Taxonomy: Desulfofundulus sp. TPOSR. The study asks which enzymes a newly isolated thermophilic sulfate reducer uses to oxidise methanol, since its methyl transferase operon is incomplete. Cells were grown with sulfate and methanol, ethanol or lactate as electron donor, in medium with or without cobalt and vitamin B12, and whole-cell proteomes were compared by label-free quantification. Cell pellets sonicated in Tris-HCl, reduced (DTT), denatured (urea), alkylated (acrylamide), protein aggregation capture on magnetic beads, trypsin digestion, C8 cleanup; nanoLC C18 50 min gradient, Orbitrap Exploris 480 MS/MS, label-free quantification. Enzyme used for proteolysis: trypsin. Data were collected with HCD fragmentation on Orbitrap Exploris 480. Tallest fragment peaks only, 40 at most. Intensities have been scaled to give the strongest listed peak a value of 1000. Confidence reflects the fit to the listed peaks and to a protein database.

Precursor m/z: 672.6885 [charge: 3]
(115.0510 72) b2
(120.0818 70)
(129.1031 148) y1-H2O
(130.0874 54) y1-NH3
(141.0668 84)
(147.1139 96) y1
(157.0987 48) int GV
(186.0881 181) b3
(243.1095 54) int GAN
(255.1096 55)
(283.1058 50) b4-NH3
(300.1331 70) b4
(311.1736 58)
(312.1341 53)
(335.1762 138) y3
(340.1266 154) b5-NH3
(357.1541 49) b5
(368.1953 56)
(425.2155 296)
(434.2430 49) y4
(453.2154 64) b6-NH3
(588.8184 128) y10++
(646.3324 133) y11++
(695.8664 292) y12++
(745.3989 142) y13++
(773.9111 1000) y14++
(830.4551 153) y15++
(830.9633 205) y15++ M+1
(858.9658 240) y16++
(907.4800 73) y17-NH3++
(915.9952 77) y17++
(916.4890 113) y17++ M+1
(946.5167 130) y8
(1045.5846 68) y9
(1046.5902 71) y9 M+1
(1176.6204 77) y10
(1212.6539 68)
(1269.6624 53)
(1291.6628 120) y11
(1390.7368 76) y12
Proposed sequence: GGANGIGVVDMVENRLVGMK
Match confidence: very strong, 99%
PTMs: none; Theoretical neutral mass: 2015.0292 Da; Bond coverage: 14 of 19; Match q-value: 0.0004; Observed mass: 2015.044 Da; Order not shown by the fragments: E13-L16, G18-M19